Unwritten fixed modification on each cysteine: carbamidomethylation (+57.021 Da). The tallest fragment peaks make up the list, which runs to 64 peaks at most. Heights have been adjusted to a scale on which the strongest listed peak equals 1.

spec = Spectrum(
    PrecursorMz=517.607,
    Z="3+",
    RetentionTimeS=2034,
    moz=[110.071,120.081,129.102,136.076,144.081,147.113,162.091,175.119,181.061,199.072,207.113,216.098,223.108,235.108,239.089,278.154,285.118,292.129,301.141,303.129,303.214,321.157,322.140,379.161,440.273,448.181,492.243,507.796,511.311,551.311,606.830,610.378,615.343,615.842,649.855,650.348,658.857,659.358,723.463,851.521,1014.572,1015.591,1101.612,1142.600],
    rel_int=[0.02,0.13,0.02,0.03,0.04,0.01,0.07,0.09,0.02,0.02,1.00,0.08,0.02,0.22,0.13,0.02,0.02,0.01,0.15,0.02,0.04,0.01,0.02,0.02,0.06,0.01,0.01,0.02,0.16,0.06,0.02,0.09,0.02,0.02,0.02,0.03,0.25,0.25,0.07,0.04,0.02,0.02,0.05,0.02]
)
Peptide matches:
* SFSQSYQLVAHKR (0.99)
Modified residues: none
Molecular formula: C69H107N21O20
Calculated monoisotopic mass: 1549.8001 Da
Bond coverage: 11 of 12
Species: Homo sapiens
Ion assignments:
175.119 y1
303.214 y2
440.273 y3
511.311 y4
610.378 y5
723.463 y6
851.521 y7
507.796 y8^2+
1101.612 y9
551.311 y9^2+
615.343 y10^2+
658.857 y11^2+
235.108 b2
322.140 b3
606.830 y10-NH3^2+
649.855 y11-H2O^2+
650.348 y11-NH3^2+
207.113 a2
216.098 internal SQ
285.118 internal SQS-H2O
292.129 internal YQ
303.129 internal SQS
379.161 internal QSY
492.243 internal SYQL
110.071 immonium H
120.081 immonium F
136.076 immonium Y
615.842 y10^2+ M+1
659.358 y11^2+ M+1

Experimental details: The sample derives from Homo sapiens. The protease used was trypsin. The technique used to fragment the peptides was HCD.